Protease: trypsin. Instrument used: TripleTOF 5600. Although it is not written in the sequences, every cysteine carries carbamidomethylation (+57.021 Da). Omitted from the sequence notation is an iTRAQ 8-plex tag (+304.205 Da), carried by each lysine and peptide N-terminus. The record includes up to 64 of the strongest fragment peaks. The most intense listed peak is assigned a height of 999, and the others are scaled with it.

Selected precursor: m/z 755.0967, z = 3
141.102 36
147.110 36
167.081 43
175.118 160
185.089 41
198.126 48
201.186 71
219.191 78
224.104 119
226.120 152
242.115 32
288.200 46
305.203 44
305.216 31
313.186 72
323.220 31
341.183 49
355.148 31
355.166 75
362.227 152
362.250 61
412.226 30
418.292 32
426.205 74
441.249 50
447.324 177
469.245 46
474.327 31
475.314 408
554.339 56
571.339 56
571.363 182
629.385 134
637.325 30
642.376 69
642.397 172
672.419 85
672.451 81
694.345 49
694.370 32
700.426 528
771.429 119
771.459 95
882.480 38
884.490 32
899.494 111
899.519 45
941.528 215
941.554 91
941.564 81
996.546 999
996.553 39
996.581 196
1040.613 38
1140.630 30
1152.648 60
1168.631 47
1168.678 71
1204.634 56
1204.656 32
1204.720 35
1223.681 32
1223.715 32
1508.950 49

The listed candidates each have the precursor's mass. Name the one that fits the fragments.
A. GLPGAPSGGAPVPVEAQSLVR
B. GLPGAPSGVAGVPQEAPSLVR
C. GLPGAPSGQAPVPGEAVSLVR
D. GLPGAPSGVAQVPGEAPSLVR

B, peptide GLPGAPSGVAGVPQEAPSLVR. Matches among the b and y ions: 6 for A, 15 for B, 7 for C and 12 for D.

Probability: 99%
What each peak is: y1 at 175.118; y5 at 571.363; y6 at 642.397; y7 at 771.429; y8 at 899.494; y9 at 996.546; y11 at 1152.648; y12 at 1223.681; b1 at 362.227; b2 at 475.314; b4 at 629.385; b5 at 700.426; b8 at 941.528; b9 at 1040.613; b11 at 1168.678; y5-17 at 554.339; y6-17^2+ at 313.186; y8-17 at 882.480; y8-18^2+ at 441.249; a2 at 447.324; int(PSG-18) at 224.104; int(PQ) at 226.120; int(PSG) at 242.115; int(PSGV) at 341.183